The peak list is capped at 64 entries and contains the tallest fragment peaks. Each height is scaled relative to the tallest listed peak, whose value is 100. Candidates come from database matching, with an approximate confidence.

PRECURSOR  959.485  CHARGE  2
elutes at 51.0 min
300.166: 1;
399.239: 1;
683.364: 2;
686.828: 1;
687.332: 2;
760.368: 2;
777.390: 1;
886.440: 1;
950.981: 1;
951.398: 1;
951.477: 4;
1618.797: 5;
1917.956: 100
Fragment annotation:
y6: 777.390
y12²⁺: 686.828
y13²⁺ +F: 760.368
y14 +V: 1618.797
b2 +IW: 300.166
b3 +V: 399.239
b5 +FH: 683.364
b15²⁺: 886.440
precursor-NH3²⁺: 950.981
precursor: 1917.956
y12²⁺ M+1: 687.332
Interpretation: IWVFHSNSGLC[+57.0215]LDNKK (prob. 0.90)
Mods: carbamidomethylation on C11
Formula: C86H132N24O24S
Calculated mass: 1916.9567 Da
Order not shown by the fragments: I1-W2, S6-L10, C11-K15

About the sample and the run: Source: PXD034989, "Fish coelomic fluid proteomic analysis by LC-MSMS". The enzyme used for digestion was trypsin. Data were collected on timsTOF Pro.